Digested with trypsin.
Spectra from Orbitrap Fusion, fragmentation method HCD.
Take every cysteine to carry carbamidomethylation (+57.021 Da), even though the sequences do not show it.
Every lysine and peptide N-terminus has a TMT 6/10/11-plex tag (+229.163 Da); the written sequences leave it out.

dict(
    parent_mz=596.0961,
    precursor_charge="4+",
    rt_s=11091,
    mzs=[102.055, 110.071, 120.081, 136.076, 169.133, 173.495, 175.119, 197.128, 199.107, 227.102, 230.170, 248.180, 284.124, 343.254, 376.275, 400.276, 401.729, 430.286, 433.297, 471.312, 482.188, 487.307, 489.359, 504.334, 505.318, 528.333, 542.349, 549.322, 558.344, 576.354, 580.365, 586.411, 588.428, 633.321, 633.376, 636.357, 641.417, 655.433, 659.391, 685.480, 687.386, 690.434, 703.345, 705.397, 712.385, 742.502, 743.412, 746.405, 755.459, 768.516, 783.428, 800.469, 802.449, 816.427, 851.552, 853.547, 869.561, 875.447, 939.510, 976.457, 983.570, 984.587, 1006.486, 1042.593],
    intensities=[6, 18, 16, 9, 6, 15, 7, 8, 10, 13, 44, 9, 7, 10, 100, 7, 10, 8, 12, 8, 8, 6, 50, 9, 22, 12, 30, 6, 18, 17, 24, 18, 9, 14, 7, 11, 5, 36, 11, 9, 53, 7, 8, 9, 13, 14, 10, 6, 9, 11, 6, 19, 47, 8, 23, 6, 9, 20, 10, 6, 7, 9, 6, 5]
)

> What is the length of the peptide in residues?
The peptide is 17 residues long.

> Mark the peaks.
102.055: imm(E), 110.071: imm(H), 120.081: imm(F), 230.170: whole tag, 343.254: b1, 376.275: y1, 430.286: b2, 489.359: y2, 558.344: b3, 588.428: y3, 659.391: a4, 685.480: y4, 687.386: b4, 742.502: y5, 800.469: b5, 1042.593: b7

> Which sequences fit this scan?
LSQELLEAFHNQGPVIK
Probability correct: 0.99
Apparently also in the isolation window: NTGMIEMFMEK, charge 3, m/z 596.97; its peaks: 505.318: y2, 633.321: b4, 636.357: y3, 746.405: b5, 783.428: y4, 875.447: b6, 1006.486: b7